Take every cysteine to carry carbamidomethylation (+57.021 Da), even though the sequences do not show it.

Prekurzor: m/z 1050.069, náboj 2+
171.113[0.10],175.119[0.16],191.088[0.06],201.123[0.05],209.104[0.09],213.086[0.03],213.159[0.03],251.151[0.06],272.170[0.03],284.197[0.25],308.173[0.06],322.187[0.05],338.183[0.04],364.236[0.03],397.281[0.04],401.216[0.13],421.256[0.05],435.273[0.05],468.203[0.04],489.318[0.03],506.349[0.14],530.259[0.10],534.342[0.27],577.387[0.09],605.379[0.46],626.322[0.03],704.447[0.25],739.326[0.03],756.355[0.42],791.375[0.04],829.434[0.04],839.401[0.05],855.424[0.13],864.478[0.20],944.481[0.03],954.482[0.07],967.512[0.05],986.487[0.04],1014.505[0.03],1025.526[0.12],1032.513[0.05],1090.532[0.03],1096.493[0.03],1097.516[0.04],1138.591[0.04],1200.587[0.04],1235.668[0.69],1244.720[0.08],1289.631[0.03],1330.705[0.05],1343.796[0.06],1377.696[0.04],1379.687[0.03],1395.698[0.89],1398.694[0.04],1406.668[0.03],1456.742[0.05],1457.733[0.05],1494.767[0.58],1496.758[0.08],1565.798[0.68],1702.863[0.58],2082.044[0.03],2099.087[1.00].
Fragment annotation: 175.12 [y1 +R]; 401.22 [y3 +PE]; 530.26 [y4 +E]; 756.36 [y6 +PE]; 855.42 [y7 +V]; 1025.53 [y9 +AV]; 1235.67 [y11 +PI]; 1395.70 [y12 +C]; 1494.77 [y13 +V]; 1565.80 [y14 +A]; 1702.86 [y15 +H]; 171.11 [b2 +AV]; 284.20 [b3 +L]; 397.28 [b4 +L]; 534.34 [b5 +H]; 605.38 [b6 +A]; 704.45 [b7 +V]; 864.48 [b8 +C]; 1244.72 [b12]; 1343.80 [b13 +V]; 739.33 [y6-NH3]; 1377.70 [y12-H2O]; 506.35 [a5]; 577.39 [a6]; 209.10 [int(HA)]; 213.16 [int(VL)]; 251.15 [int(LH)]; 308.17 [int(HAV)]; 322.19 [int(LHA)]; 364.24 [int(LLH)]; 421.26 [int(LHAV)]; 435.27 [int(LLHA)]; 468.20 [int(HAVC)]
Matches:
#1 AVLLHAVCPIAVVPEEPER | very high
Elemental formula: C94H155N25O27S | Theoretical neutral mass: 2098.1245 Da | Matched intensity: 76% | From protein: Universal stress protein (SRIMR7_28480, A0ABY3Z7H1) | Organism: Streptomyces rimosus | Neutral mass: 2098.123 Da

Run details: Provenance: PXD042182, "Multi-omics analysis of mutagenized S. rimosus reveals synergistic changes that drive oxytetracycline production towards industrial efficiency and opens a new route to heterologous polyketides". The sample is from Streptomyces rimosus subsp. rimosus. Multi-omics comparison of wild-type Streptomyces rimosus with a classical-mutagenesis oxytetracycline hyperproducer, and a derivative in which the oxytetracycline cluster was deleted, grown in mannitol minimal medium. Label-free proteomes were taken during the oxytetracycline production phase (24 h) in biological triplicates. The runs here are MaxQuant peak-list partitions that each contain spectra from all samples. Sample details: material: cells. Digest: trypsin. Source instrument: Q Exactive HF. Note that fragments of known charge are reported as if singly charged.